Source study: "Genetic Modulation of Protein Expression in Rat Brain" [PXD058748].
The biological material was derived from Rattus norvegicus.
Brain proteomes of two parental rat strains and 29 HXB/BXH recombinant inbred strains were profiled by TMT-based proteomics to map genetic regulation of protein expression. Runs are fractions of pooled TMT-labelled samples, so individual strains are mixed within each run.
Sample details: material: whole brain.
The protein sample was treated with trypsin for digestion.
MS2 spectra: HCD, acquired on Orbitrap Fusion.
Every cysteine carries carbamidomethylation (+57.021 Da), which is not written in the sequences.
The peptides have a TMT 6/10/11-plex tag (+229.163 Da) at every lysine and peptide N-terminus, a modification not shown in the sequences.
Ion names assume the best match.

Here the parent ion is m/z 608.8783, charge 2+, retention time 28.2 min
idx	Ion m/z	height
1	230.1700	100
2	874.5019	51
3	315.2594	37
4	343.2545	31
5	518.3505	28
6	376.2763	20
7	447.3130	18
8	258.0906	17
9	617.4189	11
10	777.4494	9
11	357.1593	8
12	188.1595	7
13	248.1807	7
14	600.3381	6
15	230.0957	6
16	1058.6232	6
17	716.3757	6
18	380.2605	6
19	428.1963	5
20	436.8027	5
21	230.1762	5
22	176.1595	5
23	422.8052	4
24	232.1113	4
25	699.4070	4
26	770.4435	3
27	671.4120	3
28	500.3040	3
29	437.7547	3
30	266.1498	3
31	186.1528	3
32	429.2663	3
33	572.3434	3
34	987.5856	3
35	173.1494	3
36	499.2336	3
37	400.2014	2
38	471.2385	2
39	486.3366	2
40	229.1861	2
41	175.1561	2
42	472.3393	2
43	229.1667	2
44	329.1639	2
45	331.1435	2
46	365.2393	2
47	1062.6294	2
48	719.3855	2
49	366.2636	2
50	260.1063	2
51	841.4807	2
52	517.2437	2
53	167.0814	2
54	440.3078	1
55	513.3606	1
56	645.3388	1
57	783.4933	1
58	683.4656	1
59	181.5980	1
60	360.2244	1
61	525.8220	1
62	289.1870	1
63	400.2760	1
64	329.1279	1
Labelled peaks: 376.2763 is y1+ | 447.3130 is y2+ | 518.3505 is y3+ | 617.4189 is y4+ | 777.4494 is y5+ | 874.5019 is y6+ | 437.7547 is y6++ | 343.2545 is b1+ | 440.3078 is b2+ | 600.3381 is b3+ | 699.4070 is b4+ | 770.4435 is b5+ | 841.4807 is b6+ | 315.2594 is a1+ | 572.3434 is a3+ | 671.4120 is a4+ | 230.0957 is internal PC-CO | 232.1113 is internal CV-CO | 258.0906 is internal PC | 260.1063 is internal CV | 331.1435 is internal CVA | 357.1593 is internal PCV | 428.1963 is internal PCVA | 499.2336 is internal PCVAA | 230.1700 is intact tag
Potential peptides:
* LPCVAAK - very strong
Monoisotopic mass: 1215.7415 Da; Precursor mass error: +0.4 ppm; Backbone bonds with an ion: 6 of 6; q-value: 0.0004; Measured neutral mass: 1215.742 Da